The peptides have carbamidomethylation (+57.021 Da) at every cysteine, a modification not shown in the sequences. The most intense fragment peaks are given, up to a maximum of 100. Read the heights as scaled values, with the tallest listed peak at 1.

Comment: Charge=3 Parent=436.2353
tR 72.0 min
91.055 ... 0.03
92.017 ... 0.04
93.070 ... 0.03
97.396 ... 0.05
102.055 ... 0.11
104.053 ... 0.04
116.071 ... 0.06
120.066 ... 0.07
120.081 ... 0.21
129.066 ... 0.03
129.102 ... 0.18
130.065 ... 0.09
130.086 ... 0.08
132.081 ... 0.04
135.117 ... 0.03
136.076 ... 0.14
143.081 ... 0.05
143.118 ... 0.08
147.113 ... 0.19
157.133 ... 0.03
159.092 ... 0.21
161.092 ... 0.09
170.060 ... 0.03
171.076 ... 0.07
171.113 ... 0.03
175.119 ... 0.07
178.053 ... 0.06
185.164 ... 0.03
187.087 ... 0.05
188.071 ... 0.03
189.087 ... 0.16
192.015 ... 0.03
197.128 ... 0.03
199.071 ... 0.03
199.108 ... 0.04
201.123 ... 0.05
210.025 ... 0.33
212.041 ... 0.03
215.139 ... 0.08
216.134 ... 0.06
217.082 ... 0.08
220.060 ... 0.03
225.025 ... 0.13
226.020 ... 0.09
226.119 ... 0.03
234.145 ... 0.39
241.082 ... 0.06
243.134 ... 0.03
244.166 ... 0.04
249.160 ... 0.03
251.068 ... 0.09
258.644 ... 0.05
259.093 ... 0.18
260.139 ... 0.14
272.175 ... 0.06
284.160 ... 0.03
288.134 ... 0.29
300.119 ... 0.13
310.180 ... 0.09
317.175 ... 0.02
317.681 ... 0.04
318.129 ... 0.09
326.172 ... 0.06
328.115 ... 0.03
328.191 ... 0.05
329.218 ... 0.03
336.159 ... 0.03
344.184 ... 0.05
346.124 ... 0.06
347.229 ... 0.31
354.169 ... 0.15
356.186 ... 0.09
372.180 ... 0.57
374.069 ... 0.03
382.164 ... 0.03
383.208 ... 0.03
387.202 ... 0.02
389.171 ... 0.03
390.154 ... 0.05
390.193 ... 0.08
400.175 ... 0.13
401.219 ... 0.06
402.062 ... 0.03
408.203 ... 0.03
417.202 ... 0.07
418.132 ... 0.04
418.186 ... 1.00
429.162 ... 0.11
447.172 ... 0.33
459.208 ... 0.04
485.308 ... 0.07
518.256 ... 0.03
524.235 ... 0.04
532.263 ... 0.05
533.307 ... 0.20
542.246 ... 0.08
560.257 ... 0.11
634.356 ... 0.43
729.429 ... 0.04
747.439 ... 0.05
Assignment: TSEEIITWLSK
Estimated confidence: 99%
Explained intensity: 39%
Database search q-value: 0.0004
From protein: Protein disulfide-isomerase (PLOB_00012322, A0ABN8QYD3)
Residues: 122-132
Assigned peaks:
147.113	y1
234.145	y2
347.229	y3
533.307	y4
634.356	y5
317.681	y5++
747.439	y6
189.087	b2
318.129	b3
447.172	b4
560.257	b5
129.102	y1-H2O
130.086	y1-NH3
216.134	y2-H2O
329.218	y3-H2O
258.644	y4-NH3++
729.429	y6-H2O
171.076	b2-H2O
300.119	b3-H2O
429.162	b4-H2O
542.246	b5-H2O
161.092	a2
532.263	a5
328.115	int. SEE-H2O
346.124	int. SEE
383.208	int. ITW-H2O
387.202	int. WLS
401.219	int. ITW
459.208	int. SEEI
102.055	E immonium
159.092	W immonium

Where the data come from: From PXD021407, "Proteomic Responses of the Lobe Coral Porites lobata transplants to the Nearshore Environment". organism=Porites lobata. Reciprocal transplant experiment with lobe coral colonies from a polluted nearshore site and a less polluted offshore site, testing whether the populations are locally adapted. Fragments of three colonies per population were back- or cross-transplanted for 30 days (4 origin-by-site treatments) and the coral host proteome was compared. Conditions of this sample: material: coral fragment; extract: host S9 post-mitochondrial protein fraction, tryptic digest. Digestion was done with trypsin. The instrument in this experiment was Q Exactive; ions were fragmented by HCD.